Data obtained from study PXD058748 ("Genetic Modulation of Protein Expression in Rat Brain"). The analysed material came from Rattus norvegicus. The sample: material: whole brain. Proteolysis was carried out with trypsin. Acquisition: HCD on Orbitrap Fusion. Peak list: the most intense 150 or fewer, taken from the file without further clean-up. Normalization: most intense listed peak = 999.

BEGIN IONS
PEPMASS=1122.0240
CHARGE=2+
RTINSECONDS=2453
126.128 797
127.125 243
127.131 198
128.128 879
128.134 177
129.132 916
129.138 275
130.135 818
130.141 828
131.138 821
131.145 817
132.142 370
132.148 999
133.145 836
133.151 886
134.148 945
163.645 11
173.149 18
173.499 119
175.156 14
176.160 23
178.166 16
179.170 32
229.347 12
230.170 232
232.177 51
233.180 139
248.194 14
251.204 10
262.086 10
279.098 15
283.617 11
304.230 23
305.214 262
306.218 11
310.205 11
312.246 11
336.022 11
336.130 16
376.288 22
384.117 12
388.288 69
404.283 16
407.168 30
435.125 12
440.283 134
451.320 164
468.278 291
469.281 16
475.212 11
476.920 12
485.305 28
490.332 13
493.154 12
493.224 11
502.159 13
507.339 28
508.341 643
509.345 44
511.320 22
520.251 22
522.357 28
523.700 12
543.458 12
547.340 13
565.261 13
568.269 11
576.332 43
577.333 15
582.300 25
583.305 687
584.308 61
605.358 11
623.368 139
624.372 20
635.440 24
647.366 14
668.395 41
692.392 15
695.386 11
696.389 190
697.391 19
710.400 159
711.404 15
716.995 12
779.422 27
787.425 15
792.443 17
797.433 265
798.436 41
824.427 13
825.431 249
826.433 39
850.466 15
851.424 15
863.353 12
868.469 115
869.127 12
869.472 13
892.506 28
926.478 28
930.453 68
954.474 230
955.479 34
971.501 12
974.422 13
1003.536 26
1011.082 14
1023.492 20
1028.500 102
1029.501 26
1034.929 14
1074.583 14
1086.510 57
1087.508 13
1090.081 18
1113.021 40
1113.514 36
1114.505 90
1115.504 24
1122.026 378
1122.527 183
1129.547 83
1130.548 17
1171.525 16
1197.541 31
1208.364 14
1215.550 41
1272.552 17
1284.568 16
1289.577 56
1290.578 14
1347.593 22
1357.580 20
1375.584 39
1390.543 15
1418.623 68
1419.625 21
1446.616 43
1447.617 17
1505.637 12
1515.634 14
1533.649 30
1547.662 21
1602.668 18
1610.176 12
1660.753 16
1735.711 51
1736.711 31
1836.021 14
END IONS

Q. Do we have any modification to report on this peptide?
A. Yes. Reportable: a TMTpro tag on the N-terminus, carbamidomethylation on C6, carbamidomethylation on C8 and a TMTpro tag on K14.

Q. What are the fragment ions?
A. 132.148: reporter | 134.148: reporter | 129.132: reporter | 133.151: reporter | 128.128: reporter | 133.145: reporter | 130.141: reporter | 131.138: reporter | 130.135: reporter | 131.145: reporter | 126.128: reporter | 583.305: b(2)+ | 508.341: y(2)+ | 1122.026: prec++ | 132.142: reporter | 468.278: b(1)+ | 129.138: reporter | 797.433: y(5)+ | 305.214: tag ion | 825.431: b(4)+ | 127.125: reporter | 954.474: b(5)+ | 127.131: reporter | 696.389: b(3)+ | 1122.527: prec++ isotope | 128.134: reporter | 451.320: y(1)+ | 710.400: y(4)+ | 623.368: y(3)+ | 440.283: a(1)+ | 868.469: y(6)+ | 1028.500: y(7)+ | 1114.505: b(6)+ | 1129.547: y(8)+ | 1418.623: y(10)+ | 584.308: b(2)+ isotope | 1086.510: a(6)+ | 1289.577: y(9)+ | 1735.711: b(12)+ | 509.345: y(2)+ isotope | 1446.616: b(9)+ | 798.436: y(5)+ isotope | 1215.550: b(7)+ | 668.395: a(3)+ | 1113.021: prec-H2O++ | 826.433: b(4)+ isotope | 1375.584: b(8)+ | 1113.514: prec-H2O++ isotope | 955.479: b(5)+ isotope | 1736.711: b(12)+ isotope | 1197.541: b(7)-H2O+ | 1533.649: b(10)+ | 926.478: a(5)+ | 779.422: y(5)-H2O+ | 1029.501: y(7)+ isotope | 1115.504: b(6)+ isotope | 1347.593: a(8)+ | 1547.662: y(11)+ | 1419.625: y(10)+ isotope | 1357.580: b(8)-H2O+ | 624.372: y(3)+ isotope | 697.391: b(3)+ isotope | 1602.668: b(11)-H2O+ | 1272.552: y(9)-NH3+ | 1130.548: y(8)+ isotope | 1447.617: b(9)+ isotope | 1660.753: y(12)+ | 469.281: b(1)+ isotope | 850.466: y(6)-H2O+ | 711.404: y(4)+ isotope | 692.392: y(4)-H2O+ | 1515.634: b(10)-H2O+ | 1290.578: y(9)+ isotope | 490.332: y(2)-H2O+ | 1087.508: a(6)+ isotope | 869.472: y(6)+ isotope | 493.154: int(C(cam)TC(cam)A) | 605.358: y(3)-H2O+ | 306.218: tag ion isotope | 262.086: int(C(cam)T)

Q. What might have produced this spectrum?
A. {"(tmtpro)-YDLEEC(cam)TC(cam)ASSDGK(tmtpro)": "confident"}

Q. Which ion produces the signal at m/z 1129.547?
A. Ion y(8)+ is the peak at m/z 1129.547: the last 8 residues (TCASSDGK), charge 1+.

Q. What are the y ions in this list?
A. y1, y2, y3, y4, y5, y6, y7, y8, y9, y10, y11 and y12.